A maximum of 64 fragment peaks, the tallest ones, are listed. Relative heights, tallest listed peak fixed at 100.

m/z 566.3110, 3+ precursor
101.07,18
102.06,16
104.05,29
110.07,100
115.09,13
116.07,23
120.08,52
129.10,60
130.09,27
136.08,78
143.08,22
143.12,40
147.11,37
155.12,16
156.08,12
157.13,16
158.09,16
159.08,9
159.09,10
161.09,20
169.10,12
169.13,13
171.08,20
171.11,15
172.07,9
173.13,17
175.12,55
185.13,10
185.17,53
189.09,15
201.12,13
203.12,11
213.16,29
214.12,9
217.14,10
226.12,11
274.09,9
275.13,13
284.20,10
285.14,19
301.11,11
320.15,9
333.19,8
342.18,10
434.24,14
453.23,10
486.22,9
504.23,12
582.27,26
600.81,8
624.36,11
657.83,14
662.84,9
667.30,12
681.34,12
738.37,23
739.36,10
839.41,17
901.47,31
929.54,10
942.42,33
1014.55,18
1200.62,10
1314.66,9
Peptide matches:
- VLAVNGEIYNHQALR, high, 99%
Modified residues: none; Formula: C75H121N23O22; Theoretical neutral mass: 1695.9057 Da; Explained intensity: 38%; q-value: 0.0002; Precursor neutral mass: 1695.911 Da; Peptide ends: one end was not made by the enzyme; Residues the ladder does not order: V1-L2, G6-E7, Y9-N10, H11-L14
Interpreted peaks: {"imm. H": 110.07, "imm. Y": 136.08, "y1": 175.12, "a2": 185.17, "y7": 901.47, "b2": 213.16, "imm. Q": 101.07, "y8": 1014.55, "imm. E": 102.06, "y1-NH3": 158.09, "y11++": 657.83, "y5": 624.36, "internal-NGE": 301.11, "internal-AVNG": 342.18, "b3": 284.20, "y10": 1200.62, "y11": 1314.66, "y10++": 600.81}

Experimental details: The peptides result from digestion with trypsin. Fragmentation was carried out by HCD.